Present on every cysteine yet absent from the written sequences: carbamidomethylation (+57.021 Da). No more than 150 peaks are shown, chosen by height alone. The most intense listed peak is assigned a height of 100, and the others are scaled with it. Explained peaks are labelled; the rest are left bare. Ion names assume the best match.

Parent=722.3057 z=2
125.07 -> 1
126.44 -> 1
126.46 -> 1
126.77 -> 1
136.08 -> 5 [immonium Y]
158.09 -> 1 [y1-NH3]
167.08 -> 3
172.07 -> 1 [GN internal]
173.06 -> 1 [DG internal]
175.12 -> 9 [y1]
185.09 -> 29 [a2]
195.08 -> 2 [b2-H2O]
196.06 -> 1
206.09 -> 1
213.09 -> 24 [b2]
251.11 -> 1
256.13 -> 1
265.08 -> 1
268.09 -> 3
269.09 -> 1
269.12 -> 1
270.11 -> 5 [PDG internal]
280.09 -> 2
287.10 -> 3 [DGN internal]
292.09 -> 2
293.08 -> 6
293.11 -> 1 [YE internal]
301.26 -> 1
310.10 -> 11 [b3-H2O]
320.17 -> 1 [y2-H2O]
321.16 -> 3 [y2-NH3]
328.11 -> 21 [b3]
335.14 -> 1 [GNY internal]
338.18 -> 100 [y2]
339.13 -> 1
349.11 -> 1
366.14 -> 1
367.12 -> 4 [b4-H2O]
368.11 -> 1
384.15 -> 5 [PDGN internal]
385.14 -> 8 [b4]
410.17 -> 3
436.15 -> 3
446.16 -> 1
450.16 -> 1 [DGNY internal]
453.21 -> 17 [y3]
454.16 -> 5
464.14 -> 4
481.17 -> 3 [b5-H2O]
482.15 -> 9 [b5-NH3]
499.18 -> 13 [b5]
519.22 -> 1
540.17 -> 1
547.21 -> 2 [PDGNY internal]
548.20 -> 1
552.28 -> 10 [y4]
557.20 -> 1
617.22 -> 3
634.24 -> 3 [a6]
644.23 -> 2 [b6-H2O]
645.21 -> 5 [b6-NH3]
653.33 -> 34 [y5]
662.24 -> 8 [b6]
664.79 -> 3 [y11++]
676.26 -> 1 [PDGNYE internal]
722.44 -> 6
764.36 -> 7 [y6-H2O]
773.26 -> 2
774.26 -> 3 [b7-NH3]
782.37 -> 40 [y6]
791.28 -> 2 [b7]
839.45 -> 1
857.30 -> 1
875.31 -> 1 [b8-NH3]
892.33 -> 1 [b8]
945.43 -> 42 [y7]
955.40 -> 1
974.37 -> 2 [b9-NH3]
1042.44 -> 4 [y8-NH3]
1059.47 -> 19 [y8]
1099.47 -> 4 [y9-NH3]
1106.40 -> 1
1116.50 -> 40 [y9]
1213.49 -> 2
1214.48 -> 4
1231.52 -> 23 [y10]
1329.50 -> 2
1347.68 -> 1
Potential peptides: {"DPDGNYETVDYR": 0.99}
Calculated mass: 1442.5950 Da; Precursor mass error: +1.3 ppm; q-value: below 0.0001; Observed mass: 1442.597 Da; Order not fixed by the main ion series: none

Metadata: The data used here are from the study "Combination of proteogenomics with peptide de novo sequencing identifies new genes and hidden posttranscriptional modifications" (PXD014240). Organism: Sordaria macrospora. Conditions of this sample: strain: R19027 (wild type); genotype: wild type; genome: PRJNA391581; material: mycelium; time: 7 days; medium: BMM liquid medium; method: trypsin digestion, pH 8. The digesting enzyme was trypsin.